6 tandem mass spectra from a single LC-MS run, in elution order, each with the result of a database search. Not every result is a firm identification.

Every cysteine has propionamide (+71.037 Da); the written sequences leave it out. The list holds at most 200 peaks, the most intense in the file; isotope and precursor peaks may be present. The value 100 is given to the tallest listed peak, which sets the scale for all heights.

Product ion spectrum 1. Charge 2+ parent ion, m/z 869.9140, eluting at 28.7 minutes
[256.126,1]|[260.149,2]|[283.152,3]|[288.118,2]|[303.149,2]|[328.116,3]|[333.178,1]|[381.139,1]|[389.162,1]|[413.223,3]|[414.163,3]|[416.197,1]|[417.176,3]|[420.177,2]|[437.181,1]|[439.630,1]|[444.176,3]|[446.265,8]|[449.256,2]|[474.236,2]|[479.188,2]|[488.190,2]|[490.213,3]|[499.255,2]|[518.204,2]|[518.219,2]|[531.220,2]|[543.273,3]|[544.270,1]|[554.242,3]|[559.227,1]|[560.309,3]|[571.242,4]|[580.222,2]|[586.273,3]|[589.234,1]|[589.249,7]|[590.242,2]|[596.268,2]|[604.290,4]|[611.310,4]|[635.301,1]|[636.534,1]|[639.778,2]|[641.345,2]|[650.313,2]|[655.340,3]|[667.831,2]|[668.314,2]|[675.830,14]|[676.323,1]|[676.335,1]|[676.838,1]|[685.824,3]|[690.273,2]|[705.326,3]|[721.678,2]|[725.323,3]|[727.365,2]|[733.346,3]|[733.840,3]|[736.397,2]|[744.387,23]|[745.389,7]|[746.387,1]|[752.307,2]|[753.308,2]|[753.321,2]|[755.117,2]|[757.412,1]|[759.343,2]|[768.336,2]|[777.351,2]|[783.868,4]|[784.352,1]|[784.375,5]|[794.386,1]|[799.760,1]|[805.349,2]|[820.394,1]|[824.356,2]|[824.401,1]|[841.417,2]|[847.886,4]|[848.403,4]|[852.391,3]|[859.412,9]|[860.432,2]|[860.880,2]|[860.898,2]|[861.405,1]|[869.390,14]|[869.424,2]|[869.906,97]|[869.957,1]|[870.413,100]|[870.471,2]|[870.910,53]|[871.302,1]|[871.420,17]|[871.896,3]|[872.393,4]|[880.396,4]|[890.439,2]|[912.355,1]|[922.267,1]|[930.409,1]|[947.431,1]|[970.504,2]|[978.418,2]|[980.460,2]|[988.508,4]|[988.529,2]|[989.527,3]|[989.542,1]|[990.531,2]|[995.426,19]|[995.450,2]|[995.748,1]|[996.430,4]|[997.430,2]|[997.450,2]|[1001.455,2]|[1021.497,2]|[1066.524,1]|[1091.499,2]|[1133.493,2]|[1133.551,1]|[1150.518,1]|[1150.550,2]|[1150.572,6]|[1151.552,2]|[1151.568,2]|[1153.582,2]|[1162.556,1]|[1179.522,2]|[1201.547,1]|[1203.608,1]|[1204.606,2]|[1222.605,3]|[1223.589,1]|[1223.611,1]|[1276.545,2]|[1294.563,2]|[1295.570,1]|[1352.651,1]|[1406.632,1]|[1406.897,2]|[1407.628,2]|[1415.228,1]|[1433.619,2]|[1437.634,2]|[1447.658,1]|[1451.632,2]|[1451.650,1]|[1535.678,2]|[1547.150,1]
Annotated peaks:
ion	m/z
y5	560.31
y7 +PS	744.39
y8 +D	859.41
y10 +YK	1150.57
y11^2 +A	611.31
y12^2 +E	675.83
y13^2 +D	733.35
y14^2 +T	783.87
b4	389.16
b5 +E	518.20
b6 +A	589.25
b7 +Y	752.31
b8 +K	880.40
b9 +D	995.43
b11 +PS	1179.52
b12 +N[Deamidated]	1294.56
b13 +L	1407.63
b14 +Q	1535.68
b14^2	768.34
y5-NH3	543.27
y7-NH3	727.37
y8-H2O	841.42
y10-NH3	1133.55
y11-H2O	1203.61
y11-NH3	1204.61
y13-H2O	1447.66
b3-H2O	256.13
b6-H2O	571.24
b9-NH3	978.42
b12-H2O	1276.55
b14-H2O^2	759.34
a5	490.21
p-H2O^2	860.90
p^2	869.91
int(ATD)	288.12
y12^2 13C	676.34
y7 13C	745.39
y7 13C2	746.39
y14^2 13C	784.38
p-H2O^2 13C	861.41
p^2 13C	870.41
p^2 13C2	870.91
p^2 13C3	871.42
b9 13C	996.43
b9 13C2	997.43
y10 13C	1151.57
b12 13C	1295.57
Best hit: TATDEAYKDPSN[Deamidated]LQGK
Probability correct: 0.75
Other candidates: TATDEAYKDPSNLQ[Deamidated]GK, 0.20
Too few site-determining ions to place the modification firmly.
Protein match: Spectrin alpha chain, non-erythrocytic 1 (SPTAN1, Q13813)

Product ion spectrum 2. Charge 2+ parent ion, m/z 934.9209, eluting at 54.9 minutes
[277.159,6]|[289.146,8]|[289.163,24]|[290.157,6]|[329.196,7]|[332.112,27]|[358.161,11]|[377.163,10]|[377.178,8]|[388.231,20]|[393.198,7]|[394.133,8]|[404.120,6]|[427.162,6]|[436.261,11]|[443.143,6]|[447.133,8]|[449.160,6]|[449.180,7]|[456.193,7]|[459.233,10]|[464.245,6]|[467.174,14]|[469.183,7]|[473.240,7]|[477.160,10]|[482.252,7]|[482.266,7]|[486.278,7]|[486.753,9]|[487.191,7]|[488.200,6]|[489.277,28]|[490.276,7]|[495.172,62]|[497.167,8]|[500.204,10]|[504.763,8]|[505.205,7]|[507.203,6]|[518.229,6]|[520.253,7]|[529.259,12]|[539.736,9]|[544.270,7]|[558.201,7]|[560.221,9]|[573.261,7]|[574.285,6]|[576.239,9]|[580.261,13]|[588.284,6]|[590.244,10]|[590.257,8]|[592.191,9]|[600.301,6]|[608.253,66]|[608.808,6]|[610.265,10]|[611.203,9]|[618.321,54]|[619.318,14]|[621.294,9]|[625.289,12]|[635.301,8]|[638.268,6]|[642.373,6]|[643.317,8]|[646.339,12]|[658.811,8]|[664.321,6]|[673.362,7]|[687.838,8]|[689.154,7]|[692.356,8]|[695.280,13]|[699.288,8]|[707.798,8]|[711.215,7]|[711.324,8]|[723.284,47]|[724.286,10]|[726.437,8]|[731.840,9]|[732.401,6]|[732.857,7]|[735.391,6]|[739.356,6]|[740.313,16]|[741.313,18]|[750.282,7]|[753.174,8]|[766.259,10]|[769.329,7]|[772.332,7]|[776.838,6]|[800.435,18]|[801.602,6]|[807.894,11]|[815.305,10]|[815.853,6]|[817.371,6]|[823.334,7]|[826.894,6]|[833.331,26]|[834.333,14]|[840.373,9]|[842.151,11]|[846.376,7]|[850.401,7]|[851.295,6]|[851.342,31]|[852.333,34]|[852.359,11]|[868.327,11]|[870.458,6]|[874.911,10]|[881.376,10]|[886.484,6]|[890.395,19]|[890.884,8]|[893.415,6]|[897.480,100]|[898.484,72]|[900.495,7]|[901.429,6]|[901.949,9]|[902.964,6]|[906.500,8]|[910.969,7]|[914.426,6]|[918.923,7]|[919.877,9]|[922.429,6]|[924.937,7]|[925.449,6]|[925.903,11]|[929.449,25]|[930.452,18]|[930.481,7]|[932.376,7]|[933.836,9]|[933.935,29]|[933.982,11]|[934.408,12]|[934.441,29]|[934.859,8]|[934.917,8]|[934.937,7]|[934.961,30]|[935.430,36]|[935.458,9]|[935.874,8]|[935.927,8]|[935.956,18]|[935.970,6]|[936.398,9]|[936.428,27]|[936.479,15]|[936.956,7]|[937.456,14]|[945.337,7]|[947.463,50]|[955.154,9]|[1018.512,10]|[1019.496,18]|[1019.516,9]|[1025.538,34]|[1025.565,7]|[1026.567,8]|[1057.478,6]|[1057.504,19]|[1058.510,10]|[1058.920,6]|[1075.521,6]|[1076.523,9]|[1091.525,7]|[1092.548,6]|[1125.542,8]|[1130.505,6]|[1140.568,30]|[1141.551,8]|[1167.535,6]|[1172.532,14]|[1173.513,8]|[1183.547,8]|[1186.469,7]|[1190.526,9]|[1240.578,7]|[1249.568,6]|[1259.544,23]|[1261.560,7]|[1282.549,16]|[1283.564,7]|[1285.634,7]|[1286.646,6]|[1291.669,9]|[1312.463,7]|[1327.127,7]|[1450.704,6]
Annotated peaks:
ion	m/z
y2 +NR	289.16
y3 +V	388.23
y4 +T	489.28
y5 +E	618.32
y11^2	687.84
b3 +TDD	332.11
b4 +Y	495.17
b5 +L	608.25
b6 +D	723.28
b7 +Q	851.34
b4-H2O	477.16
b5-H2O	590.24
b7-H2O	833.33
a4	467.17
a5	580.26
p^2	934.92
int(CLET)	518.23
y4 13C	490.28
b6 13C	724.29
b7-H2O 13C	834.33
Best hit: TDDYLDQP[Oxidation]CLETVNR
Probability correct: 0.75
Other candidates: none

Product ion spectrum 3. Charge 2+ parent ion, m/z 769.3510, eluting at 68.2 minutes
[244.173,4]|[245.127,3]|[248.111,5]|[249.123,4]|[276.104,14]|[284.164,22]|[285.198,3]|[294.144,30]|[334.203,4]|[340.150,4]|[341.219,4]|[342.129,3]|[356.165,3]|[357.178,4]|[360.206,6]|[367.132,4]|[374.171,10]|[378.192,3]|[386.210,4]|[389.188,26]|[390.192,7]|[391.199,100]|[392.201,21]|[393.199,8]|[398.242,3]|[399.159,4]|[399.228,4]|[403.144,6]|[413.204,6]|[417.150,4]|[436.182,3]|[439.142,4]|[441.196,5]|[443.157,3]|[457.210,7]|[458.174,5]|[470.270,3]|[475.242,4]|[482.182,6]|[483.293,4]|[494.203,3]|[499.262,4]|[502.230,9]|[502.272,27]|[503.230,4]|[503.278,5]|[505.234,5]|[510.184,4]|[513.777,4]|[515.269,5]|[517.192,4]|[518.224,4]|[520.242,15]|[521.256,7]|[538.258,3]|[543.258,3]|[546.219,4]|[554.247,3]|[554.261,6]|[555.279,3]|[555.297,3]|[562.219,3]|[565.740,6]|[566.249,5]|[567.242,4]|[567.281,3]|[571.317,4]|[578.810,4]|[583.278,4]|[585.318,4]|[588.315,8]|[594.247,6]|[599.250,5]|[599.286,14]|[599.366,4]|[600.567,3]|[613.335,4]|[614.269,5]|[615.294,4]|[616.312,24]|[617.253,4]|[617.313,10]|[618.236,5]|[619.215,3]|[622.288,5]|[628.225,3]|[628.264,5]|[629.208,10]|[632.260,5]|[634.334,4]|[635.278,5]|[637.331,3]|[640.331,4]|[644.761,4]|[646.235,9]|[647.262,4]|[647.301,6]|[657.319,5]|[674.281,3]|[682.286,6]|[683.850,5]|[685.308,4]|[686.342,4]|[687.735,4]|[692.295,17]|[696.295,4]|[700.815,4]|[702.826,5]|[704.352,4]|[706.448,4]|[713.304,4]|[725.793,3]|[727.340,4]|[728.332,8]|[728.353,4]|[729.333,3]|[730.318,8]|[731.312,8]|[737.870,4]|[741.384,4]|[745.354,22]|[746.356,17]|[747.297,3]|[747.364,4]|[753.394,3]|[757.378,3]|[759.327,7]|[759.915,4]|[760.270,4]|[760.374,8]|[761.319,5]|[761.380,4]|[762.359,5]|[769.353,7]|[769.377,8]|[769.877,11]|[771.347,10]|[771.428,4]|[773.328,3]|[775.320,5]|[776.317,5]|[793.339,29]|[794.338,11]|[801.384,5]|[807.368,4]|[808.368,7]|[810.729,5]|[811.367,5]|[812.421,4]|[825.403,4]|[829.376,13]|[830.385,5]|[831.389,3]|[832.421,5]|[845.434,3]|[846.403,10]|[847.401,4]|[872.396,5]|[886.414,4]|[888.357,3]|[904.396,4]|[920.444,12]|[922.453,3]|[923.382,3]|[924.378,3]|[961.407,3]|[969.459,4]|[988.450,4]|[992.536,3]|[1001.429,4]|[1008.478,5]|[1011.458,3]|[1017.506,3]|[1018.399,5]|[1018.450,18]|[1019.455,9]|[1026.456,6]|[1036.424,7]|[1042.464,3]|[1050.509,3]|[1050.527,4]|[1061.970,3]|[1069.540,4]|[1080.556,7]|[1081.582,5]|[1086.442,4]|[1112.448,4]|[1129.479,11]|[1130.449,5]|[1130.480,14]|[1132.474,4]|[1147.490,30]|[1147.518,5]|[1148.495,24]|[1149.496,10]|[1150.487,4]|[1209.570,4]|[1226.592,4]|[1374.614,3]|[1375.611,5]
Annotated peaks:
ion	m/z
y2 +FQ	294.14
y3 +P	391.20
y4 +E	520.24
y5 +D	635.28
y6 +G	692.30
y7 +T	793.34
y9 +NE	1036.42
b2 +TC	276.10
b3 +L	389.19
b4 +L	502.27
b5 +N	616.31
b6 +E	745.35
b7 +T	846.40
b9 +GD	1018.45
b10 +E	1147.49
y3-NH3	374.17
y4-H2O	502.23
y5-H2O	617.25
y5-NH3	618.24
y6-H2O	674.28
y7-H2O	775.32
y7-NH3	776.32
y9-H2O	1018.40
y10-NH3	1132.47
b5-NH3	599.29
b6-H2O	727.34
b6-NH3	728.33
b7-NH3	829.38
b8-NH3	886.41
b9-NH3	1001.43
b10-H2O	1129.48
b10-NH3	1130.48
b12-NH3	1374.61
a2	248.11
a5	588.32
p^2	769.35
int(PF)	245.13
int(LLN)	341.22
int(DEP)	342.13
int(LNE)	357.18
int(ETGD)	403.14
int(CLLN)	515.27
b3 13C	390.19
y3 13C	392.20
y4-H2O 13C	503.23
b4 13C	503.28
b5 13C	617.31
b6-NH3 13C	729.33
b6 13C	746.36
b6 13C2	747.36
y7 13C	794.34
b7-NH3 13C	830.39
b7-NH3 13C2	831.39
b7 13C	847.40
b9 13C	1019.46
b10 13C	1148.50
b10 13C2	1149.50
b12-NH3 13C	1375.61
Best hit: TCLLNETGDEPFQ
Probability correct: 0.99
Other candidates: none
Protein match: Glutamine synthetase (GLUL, P15104)
Cleavage: one end was not made by the enzyme
Order taken from the database: T1-C2, F12-Q13

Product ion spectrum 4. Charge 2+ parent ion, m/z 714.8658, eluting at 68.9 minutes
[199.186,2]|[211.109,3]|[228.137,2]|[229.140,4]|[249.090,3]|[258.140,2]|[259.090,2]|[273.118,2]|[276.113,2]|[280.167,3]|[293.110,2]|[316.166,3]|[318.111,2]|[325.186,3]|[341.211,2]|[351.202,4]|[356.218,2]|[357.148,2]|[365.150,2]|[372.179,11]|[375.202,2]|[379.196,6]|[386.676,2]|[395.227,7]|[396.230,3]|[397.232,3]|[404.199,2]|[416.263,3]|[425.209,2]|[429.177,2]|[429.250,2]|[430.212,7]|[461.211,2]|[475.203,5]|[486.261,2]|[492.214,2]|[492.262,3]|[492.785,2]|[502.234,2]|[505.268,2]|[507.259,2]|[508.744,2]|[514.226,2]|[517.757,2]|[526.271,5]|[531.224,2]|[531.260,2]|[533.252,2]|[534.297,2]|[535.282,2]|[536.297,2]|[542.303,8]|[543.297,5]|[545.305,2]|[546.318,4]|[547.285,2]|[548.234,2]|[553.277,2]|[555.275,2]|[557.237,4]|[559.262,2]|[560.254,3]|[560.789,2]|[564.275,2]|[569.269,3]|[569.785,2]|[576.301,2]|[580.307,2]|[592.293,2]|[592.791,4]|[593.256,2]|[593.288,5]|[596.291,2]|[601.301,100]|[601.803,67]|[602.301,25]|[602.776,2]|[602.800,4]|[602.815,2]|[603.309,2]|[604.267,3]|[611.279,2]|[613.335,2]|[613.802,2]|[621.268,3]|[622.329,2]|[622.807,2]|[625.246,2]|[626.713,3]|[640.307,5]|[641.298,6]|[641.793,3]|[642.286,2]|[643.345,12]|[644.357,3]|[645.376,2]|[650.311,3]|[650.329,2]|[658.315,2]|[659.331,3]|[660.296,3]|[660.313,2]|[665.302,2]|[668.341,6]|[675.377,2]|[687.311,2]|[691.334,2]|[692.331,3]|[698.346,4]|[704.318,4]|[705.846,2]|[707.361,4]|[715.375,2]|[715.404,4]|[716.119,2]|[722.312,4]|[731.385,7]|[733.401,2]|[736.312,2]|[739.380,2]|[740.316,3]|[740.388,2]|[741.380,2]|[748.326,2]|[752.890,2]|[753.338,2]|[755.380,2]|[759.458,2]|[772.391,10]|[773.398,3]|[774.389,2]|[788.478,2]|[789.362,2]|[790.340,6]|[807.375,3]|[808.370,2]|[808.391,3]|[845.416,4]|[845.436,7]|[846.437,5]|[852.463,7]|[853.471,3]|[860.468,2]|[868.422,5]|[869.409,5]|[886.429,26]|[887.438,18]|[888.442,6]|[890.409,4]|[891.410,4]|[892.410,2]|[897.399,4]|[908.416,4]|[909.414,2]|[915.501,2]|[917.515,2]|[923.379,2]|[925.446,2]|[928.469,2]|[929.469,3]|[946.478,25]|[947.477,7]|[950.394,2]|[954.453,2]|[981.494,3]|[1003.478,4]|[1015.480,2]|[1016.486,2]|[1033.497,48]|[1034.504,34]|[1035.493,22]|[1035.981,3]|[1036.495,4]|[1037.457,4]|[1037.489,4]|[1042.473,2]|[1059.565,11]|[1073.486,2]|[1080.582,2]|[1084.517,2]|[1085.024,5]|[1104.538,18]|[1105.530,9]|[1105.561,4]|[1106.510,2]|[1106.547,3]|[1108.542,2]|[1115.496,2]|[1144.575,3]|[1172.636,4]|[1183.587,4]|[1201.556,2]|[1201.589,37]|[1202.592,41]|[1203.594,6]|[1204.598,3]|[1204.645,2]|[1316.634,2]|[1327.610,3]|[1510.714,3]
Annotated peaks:
ion	m/z
y3 +TFK	395.23
y4 +F	542.30
y5 +T	643.35
y6 +E	772.39
y7 +N	886.43
y8 +F	1033.50
y9 +A	1104.54
y10 +P	1201.59
y10^2	601.30
y11^2 +N	658.32
b2 +LN	228.14
b3 +P	325.19
b5 +AF	543.30
y7-H2O	868.42
y8-H2O	1015.48
y8-NH3^2	508.74
y10-H2O	1183.59
y10-H2O^2	592.29
y10-NH3^2	592.79
b2-NH3	211.11
b4-NH3	379.20
b5-NH3	526.27
b6-NH3	640.31
b8-H2O	869.41
p-H2O^2	705.85
int(PAF)	316.17
int(NPAF)	430.21
int(PAFNET)	660.30
y3 13C	396.23
y10-NH3^2 13C	593.29
y10^2 13C	601.80
y10^2 13C2	602.30
y10^2 13C3	602.80
y6 13C	773.40
y7 13C	887.44
y7 13C2	888.44
y8-H2O 13C	1016.49
y8 13C	1034.50
y10 13C	1202.59
y10 13C2	1203.59
y10 13C3	1204.60
Best hit: LNPAFNETFTFK
Probability correct: 0.99
Other candidates: none
Protein match: Synaptotagmin-2 (SYT2, Q8N9I0)
Cleavage: one end was not made by the enzyme
Order taken from the database: T10-K12

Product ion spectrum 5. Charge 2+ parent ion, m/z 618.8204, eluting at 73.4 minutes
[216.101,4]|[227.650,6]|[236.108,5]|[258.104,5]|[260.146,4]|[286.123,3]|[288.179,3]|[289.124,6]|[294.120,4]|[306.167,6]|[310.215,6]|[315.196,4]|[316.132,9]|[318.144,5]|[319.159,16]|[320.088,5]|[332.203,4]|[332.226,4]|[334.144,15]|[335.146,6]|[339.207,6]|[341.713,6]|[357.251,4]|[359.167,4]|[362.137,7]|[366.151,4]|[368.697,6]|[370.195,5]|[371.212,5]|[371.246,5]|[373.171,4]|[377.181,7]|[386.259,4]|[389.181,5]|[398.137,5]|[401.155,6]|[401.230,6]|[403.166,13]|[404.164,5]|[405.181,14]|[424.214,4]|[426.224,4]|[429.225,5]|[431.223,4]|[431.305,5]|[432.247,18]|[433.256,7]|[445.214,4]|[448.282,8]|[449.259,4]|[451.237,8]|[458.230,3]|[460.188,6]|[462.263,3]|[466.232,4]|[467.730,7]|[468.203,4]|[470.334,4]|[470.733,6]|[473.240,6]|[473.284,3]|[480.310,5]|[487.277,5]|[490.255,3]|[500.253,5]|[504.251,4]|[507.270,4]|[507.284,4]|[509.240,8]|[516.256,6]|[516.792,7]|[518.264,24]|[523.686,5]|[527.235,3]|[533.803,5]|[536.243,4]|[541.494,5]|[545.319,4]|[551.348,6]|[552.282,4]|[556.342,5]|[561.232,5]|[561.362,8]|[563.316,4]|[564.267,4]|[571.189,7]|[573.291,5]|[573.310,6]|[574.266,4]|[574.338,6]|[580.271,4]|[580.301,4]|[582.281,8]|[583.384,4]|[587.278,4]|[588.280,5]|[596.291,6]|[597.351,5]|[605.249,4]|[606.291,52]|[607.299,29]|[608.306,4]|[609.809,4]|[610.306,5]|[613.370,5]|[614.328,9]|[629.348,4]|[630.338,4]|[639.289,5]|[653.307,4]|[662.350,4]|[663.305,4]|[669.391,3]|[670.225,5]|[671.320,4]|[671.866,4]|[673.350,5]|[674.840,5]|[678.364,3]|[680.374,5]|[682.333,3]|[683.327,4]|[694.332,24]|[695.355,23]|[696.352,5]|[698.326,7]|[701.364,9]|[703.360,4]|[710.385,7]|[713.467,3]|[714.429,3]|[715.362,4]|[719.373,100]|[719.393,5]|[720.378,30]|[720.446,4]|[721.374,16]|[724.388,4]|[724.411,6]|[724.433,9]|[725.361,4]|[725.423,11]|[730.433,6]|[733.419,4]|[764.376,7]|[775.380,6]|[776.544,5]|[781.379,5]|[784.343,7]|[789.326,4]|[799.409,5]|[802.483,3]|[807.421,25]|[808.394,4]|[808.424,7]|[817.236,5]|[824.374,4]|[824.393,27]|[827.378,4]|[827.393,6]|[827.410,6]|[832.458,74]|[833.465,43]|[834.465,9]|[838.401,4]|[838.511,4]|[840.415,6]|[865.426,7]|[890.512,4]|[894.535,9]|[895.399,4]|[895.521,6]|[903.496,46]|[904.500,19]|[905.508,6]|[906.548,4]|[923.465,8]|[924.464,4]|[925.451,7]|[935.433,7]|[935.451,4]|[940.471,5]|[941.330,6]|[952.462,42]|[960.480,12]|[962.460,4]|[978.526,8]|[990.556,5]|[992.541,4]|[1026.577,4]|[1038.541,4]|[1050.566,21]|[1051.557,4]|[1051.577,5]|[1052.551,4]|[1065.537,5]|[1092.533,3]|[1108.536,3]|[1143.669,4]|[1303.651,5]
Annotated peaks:
ion	m/z
y3 +DGK	319.16
y4 +L	432.25
y5 +C	606.29
y6 +L	719.37
y7 +L	832.46
y8 +A	903.50
y9 +F	1050.57
b3 +ADF	334.14
b4 +A	405.18
b5 +L	518.26
y5-H2O	588.28
y6-H2O	701.36
b3-H2O	316.13
b5-H2O	500.25
a4	377.18
p-H2O^2	609.81
p-NH3^2	610.31
int(CLD)	403.17
int(CLDG)	460.19
b3 13C	335.15
y5 13C	607.30
y5 13C2	608.31
y6 13C	720.38
y7 13C	833.47
y7 13C2	834.47
y8 13C	904.50
y8 13C2	905.51
y9 13C	1051.58
Best hit: ADFALLCLDGK
Probability correct: 0.99
Other candidates: none
Protein match: Lactotransferrin (LTF, P02788)
Cleavage: one end was not made by the enzyme
Order taken from the database: A1-D2, D9-K11

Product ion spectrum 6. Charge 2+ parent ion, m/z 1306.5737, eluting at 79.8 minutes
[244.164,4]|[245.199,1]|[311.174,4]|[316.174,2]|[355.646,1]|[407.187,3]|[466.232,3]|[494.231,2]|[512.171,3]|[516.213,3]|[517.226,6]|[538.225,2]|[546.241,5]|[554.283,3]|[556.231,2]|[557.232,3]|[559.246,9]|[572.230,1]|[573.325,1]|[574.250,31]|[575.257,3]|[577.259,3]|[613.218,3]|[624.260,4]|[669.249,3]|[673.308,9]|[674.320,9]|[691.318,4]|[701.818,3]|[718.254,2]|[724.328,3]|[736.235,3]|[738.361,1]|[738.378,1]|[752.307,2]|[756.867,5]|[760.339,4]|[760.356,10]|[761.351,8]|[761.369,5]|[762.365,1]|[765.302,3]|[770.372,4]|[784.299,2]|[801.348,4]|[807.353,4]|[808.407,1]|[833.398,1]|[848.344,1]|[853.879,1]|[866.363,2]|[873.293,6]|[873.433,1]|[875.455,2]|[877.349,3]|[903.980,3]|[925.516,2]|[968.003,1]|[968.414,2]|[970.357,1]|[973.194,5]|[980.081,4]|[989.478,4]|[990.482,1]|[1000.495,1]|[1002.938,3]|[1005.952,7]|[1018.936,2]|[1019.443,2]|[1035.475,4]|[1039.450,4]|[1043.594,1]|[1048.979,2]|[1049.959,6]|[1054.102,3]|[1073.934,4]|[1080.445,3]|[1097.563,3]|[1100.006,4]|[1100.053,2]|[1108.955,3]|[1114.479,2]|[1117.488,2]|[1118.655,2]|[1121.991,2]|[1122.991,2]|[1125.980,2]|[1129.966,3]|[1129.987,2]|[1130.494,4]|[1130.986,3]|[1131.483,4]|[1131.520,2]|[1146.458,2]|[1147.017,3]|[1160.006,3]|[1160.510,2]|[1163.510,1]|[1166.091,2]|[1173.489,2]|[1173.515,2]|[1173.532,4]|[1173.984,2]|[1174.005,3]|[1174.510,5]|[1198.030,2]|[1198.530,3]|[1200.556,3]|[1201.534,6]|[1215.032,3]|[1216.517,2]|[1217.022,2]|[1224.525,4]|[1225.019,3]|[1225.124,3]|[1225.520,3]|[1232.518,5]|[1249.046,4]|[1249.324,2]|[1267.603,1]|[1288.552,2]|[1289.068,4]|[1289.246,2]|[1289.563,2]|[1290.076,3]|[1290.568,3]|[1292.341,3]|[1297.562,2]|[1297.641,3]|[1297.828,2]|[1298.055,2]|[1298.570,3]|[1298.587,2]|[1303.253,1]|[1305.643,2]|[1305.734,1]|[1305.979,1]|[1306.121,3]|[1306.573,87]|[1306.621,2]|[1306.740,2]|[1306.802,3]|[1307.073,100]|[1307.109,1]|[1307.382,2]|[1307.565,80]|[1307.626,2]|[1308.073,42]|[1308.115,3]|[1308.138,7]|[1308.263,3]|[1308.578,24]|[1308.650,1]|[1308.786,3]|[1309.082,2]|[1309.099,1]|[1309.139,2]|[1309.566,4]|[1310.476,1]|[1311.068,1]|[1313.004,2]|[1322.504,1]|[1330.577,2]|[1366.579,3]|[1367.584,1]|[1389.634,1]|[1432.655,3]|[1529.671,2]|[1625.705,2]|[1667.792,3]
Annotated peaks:
ion	m/z
y4	517.23
y5 +G	574.25
y6 +V	673.31
y7 +S	760.36
y8 +I	873.43
y10 +ED	1117.49
y13 +VSE	1432.66
b6	736.24
b7 +H	873.29
b8 +P	970.36
b12	1366.58
b20^2	1129.99
b21^2 +S	1173.49
y5-H2O	556.23
b19-H2O^2	1039.45
b22-H2O^2	1215.03
p-H2O^2	1297.56
int(SVGY)	407.19
y5 13C	575.26
b20^2 13C	1130.49
b21^2 13C	1173.98
p-H2O^2 13C	1298.06
b12 13C	1367.58
Best hit: ESETCDHPPIVSEEDISVGYSTF
Probability correct: 0.99
Other candidates: none
Protein match: Ankyrin-2 (ANK2, Q01484)
Cleavage: one end was not made by the enzyme
Order taken from the database: E1-D6, P9-I10, V11-S12, E14-D15, T22-F23

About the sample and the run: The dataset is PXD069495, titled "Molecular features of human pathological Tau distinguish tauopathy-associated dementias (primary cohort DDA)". Sample origin: Homo sapiens. Sample details: material: cerebral cortex; clinical group: Alzheimer disease; extract: sarkosyl-insoluble fraction. The proteins underwent trypsin digestion. Run on timsTOF Pro.